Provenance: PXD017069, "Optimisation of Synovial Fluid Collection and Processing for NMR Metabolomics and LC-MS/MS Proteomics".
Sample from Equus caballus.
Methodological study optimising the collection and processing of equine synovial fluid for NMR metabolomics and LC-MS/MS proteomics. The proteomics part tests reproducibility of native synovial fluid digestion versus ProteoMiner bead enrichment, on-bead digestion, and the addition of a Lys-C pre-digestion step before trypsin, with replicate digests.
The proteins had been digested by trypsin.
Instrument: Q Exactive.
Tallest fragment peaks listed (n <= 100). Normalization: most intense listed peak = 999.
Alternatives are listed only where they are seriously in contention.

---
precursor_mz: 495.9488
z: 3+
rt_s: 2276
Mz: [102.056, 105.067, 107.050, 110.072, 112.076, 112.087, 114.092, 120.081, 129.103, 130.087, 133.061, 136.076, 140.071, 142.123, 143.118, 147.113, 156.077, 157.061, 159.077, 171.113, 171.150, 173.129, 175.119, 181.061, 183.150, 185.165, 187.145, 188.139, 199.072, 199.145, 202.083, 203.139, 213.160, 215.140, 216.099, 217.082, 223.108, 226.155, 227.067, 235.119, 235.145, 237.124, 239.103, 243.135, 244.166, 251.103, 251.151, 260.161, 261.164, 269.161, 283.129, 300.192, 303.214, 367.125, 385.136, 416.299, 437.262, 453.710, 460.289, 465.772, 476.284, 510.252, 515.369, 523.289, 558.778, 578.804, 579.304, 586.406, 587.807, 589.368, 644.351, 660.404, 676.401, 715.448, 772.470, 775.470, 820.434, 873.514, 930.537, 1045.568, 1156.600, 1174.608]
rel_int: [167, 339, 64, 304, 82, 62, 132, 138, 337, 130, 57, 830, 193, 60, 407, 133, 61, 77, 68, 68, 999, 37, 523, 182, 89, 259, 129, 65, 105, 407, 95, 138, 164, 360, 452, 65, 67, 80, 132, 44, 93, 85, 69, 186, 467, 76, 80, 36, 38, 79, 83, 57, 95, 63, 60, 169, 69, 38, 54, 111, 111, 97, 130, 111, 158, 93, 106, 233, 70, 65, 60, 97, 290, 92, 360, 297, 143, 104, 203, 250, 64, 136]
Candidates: {"VVIEDGTGEAVLKR": "high"}
Calculated mass: 1484.8199 Da; Error: +3.2 ppm; Bond coverage: 12 of 13; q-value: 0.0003; Protein match: Complement C3 (C3, A0A9L0RG95); Observed mass: 1484.825 Da
Assignments: 102.056 [immonium E], 112.087 [immonium R-NH3], 171.150 [a2+], 175.119 [y1+], 199.145 [b2+], 216.099 [internal GTG], 303.214 [y2+], 416.299 [y3+], 437.262 [y8++], 465.772 [y9++], 515.369 [y4+], 523.289 [y10++], 578.804 [y11-H2O++], 579.304 [y11-H2O++ isotope], 586.406 [y5+], 587.807 [y11++], 644.351 [y12++], 715.448 [y6+], 772.470 [y7+], 873.514 [y8+], 930.537 [y9+], 1045.568 [y10+], 1156.600 [y11-H2O+], 1174.608 [y11+]